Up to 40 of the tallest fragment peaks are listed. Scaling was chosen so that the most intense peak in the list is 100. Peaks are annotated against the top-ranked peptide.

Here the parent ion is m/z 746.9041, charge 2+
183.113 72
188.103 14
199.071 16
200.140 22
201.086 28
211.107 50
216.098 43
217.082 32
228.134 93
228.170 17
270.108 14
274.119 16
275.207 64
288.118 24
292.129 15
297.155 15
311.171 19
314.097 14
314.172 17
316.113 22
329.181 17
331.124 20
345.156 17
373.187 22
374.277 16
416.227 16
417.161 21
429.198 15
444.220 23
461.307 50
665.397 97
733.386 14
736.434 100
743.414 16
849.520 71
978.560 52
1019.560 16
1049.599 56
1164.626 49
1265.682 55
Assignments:
y(2)+ +KK: 275.207
y(3)+ +V: 374.277
y(4)+ +S: 461.307
y(6)+ +GF: 665.397
y(7)+ +A: 736.434
y(8)+ +L: 849.520
y(9)+ +E: 978.560
y(10)+ +A: 1049.599
y(11)+ +D: 1164.626
y(12)+ +T: 1265.682
b(2)+ +LN: 228.134
b(3)+ +T: 329.181
b(2)-NH3+: 211.107
b(3)-H2O+: 311.171
a(2)+: 200.140
int. NT-CO: 188.103
int. TD-H2O: 199.071
int. AE: 201.086
int. NT: 216.098
int. TD: 217.082
int. VK: 228.170
int. TDA-H2O: 270.108
int. GFS-H2O: 274.119
int. TDA: 288.118
int. GFS: 292.129
int. AEL: 314.172
int. DAE: 316.113
int. NTD: 331.124
int. TDAE: 417.161
int. DAEL: 429.198
Match: LNTDAELAGFSVKK (secure)
Modifications: none | Error: +0.2 ppm | Share of listed intensity explained: 83% | Protein's organism: Leishmania mexicana | Observed mass: 1491.794 Da | Residues the ladder does not order: L1-N2, G9-F10

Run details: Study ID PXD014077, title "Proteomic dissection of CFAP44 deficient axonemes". The sample comes from Leishmania mexicana MHOM/GT/2001/U1103. Sample conditions: strain: MHOM/GT/2001/U1103 Cas9 T7; material: flagellar skeletons (axonemes) of promastigotes; genotype: parental (Cas9 T7); extract: detergent- and salt-insoluble flagellar skeleton fraction. The protein sample was treated with trypsin for digestion. These are HCD spectra acquired on Q Exactive.